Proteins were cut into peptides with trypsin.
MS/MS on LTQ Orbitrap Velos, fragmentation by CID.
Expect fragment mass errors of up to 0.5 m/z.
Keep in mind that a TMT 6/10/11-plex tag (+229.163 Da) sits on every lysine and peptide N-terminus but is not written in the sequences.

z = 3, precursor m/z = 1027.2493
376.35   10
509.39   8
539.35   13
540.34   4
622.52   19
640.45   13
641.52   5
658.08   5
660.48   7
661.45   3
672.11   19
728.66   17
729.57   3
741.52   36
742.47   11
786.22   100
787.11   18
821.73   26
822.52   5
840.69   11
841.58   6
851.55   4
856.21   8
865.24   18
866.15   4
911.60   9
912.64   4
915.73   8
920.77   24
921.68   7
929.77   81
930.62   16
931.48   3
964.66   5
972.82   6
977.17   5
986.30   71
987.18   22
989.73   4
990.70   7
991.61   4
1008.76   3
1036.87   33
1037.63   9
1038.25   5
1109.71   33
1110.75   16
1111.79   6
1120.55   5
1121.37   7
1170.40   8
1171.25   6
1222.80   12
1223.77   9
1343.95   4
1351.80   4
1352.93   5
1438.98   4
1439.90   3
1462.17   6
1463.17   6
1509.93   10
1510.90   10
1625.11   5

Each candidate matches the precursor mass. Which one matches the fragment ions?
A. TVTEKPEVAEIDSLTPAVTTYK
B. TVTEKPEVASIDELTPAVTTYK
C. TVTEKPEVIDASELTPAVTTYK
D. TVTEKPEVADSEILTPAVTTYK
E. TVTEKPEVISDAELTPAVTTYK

TVTEKPEVIDASELTPAVTTYK, choice C.

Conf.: 99%
Peak identities: {"y1": 376.35, "y2": 539.35, "y3": 640.45, "y4": 741.52, "y5": 840.69, "y6": 911.60, "y7": 1008.76, "y8": 1109.71, "y9": 1222.80, "y10": 1351.80, "y12": 1509.93, "b4": 660.48, "b5^2": 509.39, "b8^2": 672.11, "b9^2": 728.66, "b10^2": 786.22, "b11^2": 821.73, "b12^2": 865.24, "b13^2": 929.77, "b14^2": 986.30, "b15^2": 1036.87, "b18^2": 1170.40, "b21^2": 1352.93, "y7-H2O": 990.70, "b12-H2O^2": 856.21, "b13-H2O^2": 920.77, "b14-H2O^2": 977.17, "b21-H2O^2": 1343.95, "a5": 989.73, "b7^2 or y3-H2O": 622.52, "y2 13C": 540.34, "y3 13C": 641.52, "b4 13C": 661.45, "y4 13C": 742.47, "y5 13C": 841.58, "y6 13C": 912.64, "y8 13C": 1110.75, "y9 13C": 1223.77, "y12 13C": 1510.90}